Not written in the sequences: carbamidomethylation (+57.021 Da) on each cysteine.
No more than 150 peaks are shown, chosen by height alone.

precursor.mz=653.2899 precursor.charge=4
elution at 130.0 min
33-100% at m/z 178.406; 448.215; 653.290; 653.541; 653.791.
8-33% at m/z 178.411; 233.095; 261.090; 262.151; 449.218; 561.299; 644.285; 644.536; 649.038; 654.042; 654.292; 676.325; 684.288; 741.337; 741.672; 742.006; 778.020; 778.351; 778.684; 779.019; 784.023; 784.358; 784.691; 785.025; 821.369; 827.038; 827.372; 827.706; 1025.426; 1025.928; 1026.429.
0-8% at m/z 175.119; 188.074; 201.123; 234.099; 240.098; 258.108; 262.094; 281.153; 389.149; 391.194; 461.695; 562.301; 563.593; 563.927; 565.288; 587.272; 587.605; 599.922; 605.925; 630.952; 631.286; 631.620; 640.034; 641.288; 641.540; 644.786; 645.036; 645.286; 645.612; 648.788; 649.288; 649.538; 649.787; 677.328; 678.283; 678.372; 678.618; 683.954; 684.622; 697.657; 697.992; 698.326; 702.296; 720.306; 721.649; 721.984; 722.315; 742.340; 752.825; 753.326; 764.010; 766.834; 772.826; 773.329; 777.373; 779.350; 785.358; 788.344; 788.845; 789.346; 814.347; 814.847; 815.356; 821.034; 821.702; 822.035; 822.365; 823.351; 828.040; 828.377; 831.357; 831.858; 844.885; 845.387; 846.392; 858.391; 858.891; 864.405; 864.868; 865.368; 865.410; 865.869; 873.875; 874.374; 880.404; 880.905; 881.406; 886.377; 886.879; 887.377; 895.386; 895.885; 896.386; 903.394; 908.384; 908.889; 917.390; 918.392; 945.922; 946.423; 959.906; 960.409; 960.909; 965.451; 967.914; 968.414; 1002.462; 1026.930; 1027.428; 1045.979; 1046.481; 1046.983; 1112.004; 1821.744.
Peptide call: MEQMSLMALADTIATTSTDIGESR with a calcium ion in place of two protons (+37.947 Da); the site is not settled, 0.90
Protein: DmX-like protein 1 (DMXL1, Q9Y485)
Organism: Homo sapiens
Observed mass: 2609.130 Da
Ion assignments: prec⁴⁺ 13C (653.541) | prec⁴⁺ 13C2 (653.791) | prec⁴⁺ (653.290) | y(4) (448.215) | prec⁴⁺ 13C3 (654.042) | b(2) (261.090) | a(2) (233.095) | y(5) (561.299) | y(6) (676.325) | y(2) (262.151) | y(4) 13C (449.218) | prec-NH3⁴⁺ (649.038) | b(3) (389.149) | y(15)²⁺ (788.344) | y(7) (777.373) | y(17)²⁺ (880.404) | y(8) (864.405) | prec-H2O⁴⁺ (648.788) | y(17)²⁺ 13C (880.905) | y(5)²⁺ (281.153) | y(15)²⁺ 13C (788.845) | y(5) 13C (562.301) | y(20)²⁺ 13C (1046.481) | prec-NH3⁴⁺ 13C (649.288) | prec-NH3⁴⁺ 13C2 (649.538) | y(16)²⁺ 13C (845.387) | y(20)²⁺ (1045.979) | y(6) 13C (677.328) | y(18)²⁺ (945.922) | y(18)²⁺ 13C (946.423) | y(3) (391.194) | b(6)-H2O (702.296) | y(16)²⁺ (844.885) | y(20)²⁺ 13C2 (1046.983) | y(15)²⁺ 13C2 (789.346) | prec-NH3⁴⁺ 13C3 (649.787) | b(6) (720.306) | y(1) (175.119) | y(14)²⁺ 13C (753.326) | y(9) (965.451) | b(2) 13C (262.094) | y(8) 13C (865.410) | y(19)²⁺ (1002.462) | y(17)²⁺ 13C2 (881.406) | y(14)²⁺ (752.825) | a(2) 13C (234.099)

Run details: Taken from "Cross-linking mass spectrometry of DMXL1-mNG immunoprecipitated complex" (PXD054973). Sample organism: Homo sapiens. Sample details: strain: U2OS; material: cells; genotype: DMXL1-mNeonGreen tagged; extract: anti-mNeonGreen immunoprecipitate, DSSO cross-linked peptides. Peptides were generated by digestion with trypsin. Instrument: Orbitrap Fusion Lumos (fragmentation by HCD).